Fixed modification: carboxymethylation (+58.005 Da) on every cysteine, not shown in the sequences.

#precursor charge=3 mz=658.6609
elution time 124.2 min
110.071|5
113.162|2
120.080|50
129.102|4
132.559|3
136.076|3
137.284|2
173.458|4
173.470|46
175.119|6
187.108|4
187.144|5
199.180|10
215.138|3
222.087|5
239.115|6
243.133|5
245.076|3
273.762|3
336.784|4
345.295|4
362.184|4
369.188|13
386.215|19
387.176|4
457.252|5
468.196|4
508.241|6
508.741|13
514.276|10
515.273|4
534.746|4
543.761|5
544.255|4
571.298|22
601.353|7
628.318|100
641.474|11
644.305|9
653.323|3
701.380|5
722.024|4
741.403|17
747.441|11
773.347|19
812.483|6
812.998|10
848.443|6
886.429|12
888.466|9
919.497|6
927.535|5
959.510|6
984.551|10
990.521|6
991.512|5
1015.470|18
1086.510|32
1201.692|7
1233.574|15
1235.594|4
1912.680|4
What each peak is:
  175.119 y1 +R
  386.215 y4 +PGG
  457.252 y5 +A
  514.276 y6 +G
  571.298 y7 +G
  628.318 y8 +G
  741.403 y9 +L
  888.466 y10 +F
  959.510 y11 +A
  644.305 b6
  773.347 b7 +E
  387.176 b7++
  886.429 b8 +L
  1015.470 b9 +E
  508.241 b9++
  1086.510 b10 +A
  543.761 b10++
  1233.574 b11 +F
  369.188 b3-H2O
  534.746 b10-H2O++
  215.138 internal-EL-CO
  243.133 internal-EL
  245.076 internal-DE
  120.080 Imm-F
Proposed peptide: ERTAADELEAFLGGGAPGGR - 99%
Molecular formula: C83H132N26O30
Calculated mass: 1972.9603 Da
Mass error: +0.3 ppm
Intensity explained: 61%
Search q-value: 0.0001
Protein: Rab-like protein 6 (RABL6, Q3YEC7)
Protein positions: 700-719
Species: Homo sapiens
Order taken from the database: E1-D6, P17-G19

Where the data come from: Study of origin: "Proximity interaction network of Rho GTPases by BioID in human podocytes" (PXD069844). The sample is from Homo sapiens. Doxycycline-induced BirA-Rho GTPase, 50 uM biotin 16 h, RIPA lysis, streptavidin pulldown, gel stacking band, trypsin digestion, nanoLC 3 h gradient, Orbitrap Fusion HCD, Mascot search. The sample: material: immortalized podocytes, streptavidin pulldown. Enzymatic digestion was performed using trypsin. The instrument used was Orbitrap Fusion.